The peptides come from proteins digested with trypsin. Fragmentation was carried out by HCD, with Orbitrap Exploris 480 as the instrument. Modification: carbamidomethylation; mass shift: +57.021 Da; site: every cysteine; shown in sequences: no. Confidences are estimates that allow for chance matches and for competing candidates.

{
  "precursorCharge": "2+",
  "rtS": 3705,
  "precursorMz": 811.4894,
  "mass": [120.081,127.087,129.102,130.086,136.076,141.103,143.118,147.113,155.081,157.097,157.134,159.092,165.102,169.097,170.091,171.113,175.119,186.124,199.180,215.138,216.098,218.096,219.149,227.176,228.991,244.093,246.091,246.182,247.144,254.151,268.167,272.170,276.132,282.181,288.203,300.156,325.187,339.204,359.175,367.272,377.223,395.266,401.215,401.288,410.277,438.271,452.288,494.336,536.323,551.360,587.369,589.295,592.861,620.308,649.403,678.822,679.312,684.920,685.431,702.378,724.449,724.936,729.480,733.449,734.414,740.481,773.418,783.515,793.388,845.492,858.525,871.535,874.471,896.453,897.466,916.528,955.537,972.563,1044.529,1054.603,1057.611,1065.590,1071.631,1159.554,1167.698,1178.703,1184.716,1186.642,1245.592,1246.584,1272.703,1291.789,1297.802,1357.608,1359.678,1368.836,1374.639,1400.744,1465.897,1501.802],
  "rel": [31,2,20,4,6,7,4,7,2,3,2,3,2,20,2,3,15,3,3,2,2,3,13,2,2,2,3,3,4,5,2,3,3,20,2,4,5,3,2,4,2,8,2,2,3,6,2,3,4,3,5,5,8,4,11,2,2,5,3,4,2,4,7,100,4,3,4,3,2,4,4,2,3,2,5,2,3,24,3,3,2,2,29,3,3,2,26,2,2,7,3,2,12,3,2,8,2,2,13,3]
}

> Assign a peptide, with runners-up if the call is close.
GVPALLINEKWLIR (high)

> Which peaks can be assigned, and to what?
129.102 → a2
141.103 → internal PA-CO
157.097 → b2
159.092 → imm(W)
169.097 → internal PA
175.119 → y1
199.180 → internal LL-CO
216.098 → internal NE-CO
227.176 → internal LL
244.093 → internal NE
254.151 → b3
268.167 → internal VPA
282.181 → internal PAL
288.203 → y2
325.187 → b4
395.266 → internal PALL
401.288 → y3
410.277 → a5
438.271 → b5
536.323 → y8²⁺
551.360 → b6
587.369 → y4
592.861 → y9²⁺
649.403 → y10²⁺
684.920 → y11²⁺
724.936 → y12-NH3²⁺
733.449 → y12²⁺
1054.603 → y8-NH3
1071.631 → y8
1167.698 → y9-NH3
1184.716 → y9
1297.802 → y10
1368.836 → y11
1465.897 → y12

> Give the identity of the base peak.
The signal at m/z 733.449 is annotated y12²⁺: the last 12 residues (PALLINEKWLIR), charge 2+.